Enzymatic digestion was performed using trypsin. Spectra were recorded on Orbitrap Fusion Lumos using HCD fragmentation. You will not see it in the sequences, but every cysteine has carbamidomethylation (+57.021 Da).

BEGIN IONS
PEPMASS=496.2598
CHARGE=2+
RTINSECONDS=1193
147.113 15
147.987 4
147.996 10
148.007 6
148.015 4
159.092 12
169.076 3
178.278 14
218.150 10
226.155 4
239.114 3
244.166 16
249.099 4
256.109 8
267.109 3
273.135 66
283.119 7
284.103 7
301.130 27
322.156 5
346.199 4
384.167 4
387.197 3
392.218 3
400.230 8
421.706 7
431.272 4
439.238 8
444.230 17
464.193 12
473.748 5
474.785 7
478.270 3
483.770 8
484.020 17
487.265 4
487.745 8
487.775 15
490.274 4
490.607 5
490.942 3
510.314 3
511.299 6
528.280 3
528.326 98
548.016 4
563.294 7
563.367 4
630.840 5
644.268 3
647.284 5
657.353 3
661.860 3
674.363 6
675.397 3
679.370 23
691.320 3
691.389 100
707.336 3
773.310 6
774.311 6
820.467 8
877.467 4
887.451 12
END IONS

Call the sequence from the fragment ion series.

Converting the precursor at m/z 496.2598 (2+) to neutral mass gives 990.505 Da.

y series from the C-terminal end, starting value H2O + H+ (19.018):
y1 147.113: +128.095 = K
y3 431.272: +284.159 = a gap (could be Q + R, in either order)
y4 528.326: +97.054 = P
y5 691.389: +163.063 = Y
y6 877.467: +186.078 = W
From the last y ion up to MH+: 114.05 = N

From the N-terminus, the b series, with one proton (1.007) as its origin:
b2 301.130: +300.123 = a gap (could be H + Y, or N + W, in either order)
b3 464.193: +163.063 = Y

Putting the steps together: NWYP[284.159]K. This is not a full sequence.

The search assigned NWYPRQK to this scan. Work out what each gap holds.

RQ accounts for the 284.159 gap (calc. 284.160).
The whole peptide comes to 990.504 Da, against 990.505 measured.

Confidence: 0.99
Annotated peaks: 147.113 is y1, 159.092 is Imm-W, 273.135 is a2, 283.119 is b2-H2O, 284.103 is b2-NH3, 301.130 is b2, 346.199 is y5++, 431.272 is y3, 439.238 is y6++, 464.193 is b3, 487.745 is precursor-NH3++, 510.314 is y4-H2O, 511.299 is y4-NH3, 528.326 is y4, 674.363 is y5-NH3, 691.389 is y5, 877.467 is y6